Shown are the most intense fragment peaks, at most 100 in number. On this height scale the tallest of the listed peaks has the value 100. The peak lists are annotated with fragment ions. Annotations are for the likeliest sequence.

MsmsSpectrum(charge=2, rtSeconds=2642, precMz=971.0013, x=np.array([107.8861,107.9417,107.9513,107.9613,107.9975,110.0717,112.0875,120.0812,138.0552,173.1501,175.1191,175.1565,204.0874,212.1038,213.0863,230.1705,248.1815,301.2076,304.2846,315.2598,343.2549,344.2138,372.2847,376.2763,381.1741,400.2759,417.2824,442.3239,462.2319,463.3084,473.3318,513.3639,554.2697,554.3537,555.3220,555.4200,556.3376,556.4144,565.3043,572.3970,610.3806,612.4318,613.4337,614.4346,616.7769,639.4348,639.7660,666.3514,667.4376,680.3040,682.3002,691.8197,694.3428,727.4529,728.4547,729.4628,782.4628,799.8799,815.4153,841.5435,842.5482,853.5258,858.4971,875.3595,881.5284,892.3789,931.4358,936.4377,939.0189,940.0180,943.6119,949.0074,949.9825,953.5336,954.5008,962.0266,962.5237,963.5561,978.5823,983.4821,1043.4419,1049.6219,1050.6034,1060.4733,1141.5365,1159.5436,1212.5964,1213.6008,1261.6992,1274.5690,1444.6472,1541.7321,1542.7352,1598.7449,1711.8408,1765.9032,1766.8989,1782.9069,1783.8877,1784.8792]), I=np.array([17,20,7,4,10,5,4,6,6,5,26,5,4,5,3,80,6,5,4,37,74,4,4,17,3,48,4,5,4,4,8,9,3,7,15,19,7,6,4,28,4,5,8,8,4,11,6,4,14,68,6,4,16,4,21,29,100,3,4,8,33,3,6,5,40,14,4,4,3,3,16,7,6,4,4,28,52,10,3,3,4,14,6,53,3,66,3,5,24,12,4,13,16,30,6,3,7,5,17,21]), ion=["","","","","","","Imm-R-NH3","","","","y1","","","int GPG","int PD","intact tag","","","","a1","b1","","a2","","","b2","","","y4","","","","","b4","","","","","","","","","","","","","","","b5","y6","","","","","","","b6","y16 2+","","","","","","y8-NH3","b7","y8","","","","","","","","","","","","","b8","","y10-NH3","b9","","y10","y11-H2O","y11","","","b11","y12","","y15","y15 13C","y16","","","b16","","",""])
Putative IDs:
1. (tmt)-IGPGIDVPAPDMSTGER	99%
Bond coverage: 11 of 16
Organism: Rattus norvegicus
Precursor neutral mass: 1939.988 Da

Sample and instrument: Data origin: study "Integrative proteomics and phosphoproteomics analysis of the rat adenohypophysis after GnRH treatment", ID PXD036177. The analysed material came from Rattus norvegicus. Experimental condition: material: adenohypophysis; multiplexed conditions: negative control and GnRH (gonadorelin) treated. Proteins were proteolysed with trypsin. MS2 spectra: HCD, acquired on Q Exactive HF.